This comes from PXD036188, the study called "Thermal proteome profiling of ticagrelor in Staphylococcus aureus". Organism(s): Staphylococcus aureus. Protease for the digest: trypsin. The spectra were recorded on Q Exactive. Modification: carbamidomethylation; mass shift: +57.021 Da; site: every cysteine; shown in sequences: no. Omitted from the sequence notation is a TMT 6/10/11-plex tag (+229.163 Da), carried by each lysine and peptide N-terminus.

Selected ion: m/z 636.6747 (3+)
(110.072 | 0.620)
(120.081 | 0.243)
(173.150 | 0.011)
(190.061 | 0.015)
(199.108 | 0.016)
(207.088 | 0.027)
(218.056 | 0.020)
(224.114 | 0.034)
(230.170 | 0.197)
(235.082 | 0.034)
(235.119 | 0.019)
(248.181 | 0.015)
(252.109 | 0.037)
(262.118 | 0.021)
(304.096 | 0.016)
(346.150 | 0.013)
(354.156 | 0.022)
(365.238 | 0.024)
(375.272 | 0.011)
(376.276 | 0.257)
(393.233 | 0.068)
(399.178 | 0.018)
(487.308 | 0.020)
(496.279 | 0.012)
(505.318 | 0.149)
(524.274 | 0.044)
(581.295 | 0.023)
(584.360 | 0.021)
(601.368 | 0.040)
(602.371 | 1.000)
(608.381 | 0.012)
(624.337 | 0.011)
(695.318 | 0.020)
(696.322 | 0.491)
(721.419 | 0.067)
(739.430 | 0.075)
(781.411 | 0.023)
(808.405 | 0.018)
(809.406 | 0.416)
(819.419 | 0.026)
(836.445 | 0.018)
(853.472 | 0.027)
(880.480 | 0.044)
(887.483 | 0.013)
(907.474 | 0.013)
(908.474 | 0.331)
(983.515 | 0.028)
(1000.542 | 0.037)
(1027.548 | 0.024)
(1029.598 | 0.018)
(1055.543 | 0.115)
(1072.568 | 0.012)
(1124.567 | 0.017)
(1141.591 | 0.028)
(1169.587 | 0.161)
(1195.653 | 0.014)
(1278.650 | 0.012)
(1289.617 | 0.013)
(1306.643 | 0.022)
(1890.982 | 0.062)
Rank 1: YMGDLVFNHPEK (near certain)
Mods: only the fixed ones
Elemental formula: C82[13C]8H136N18[15N]2O23S
Mass error: +0.3 ppm
Explained intensity: 91%
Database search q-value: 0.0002
Source protein: Dephospho-CoA kinase (coaE, P63830)
Location: 69-80
Observed mass: 1907.002 Da
Peak labels:
m/z 376.276: y1
m/z 505.318: y2
m/z 602.371: y3
m/z 739.430: y4
m/z 853.472: y5
m/z 1000.542: y6
m/z 393.233: b1
m/z 524.274: b2
m/z 581.295: b3
m/z 696.322: b4
m/z 809.406: b5
m/z 908.474: b6
m/z 1055.543: b7
m/z 1169.587: b8
m/z 1306.643: b9
m/z 487.308: y2-H2O
m/z 584.360: y3-H2O
m/z 721.419: y4-H2O
m/z 836.445: y5-NH3
m/z 983.515: y6-NH3
m/z 1289.617: b9-NH3
m/z 365.238: a1
m/z 496.279: a2
m/z 781.411: a5
m/z 880.480: a6
m/z 1027.548: a7
m/z 1141.591: a8
m/z 1278.650: a9
m/z 224.114: NH-CO internal
m/z 235.119: HP internal
m/z 252.109: NH internal
m/z 262.118: FN internal
m/z 304.096: MGD internal
m/z 399.178: FNH internal
m/z 110.072: imm(H)
m/z 120.081: imm(F)
m/z 230.170: intact tag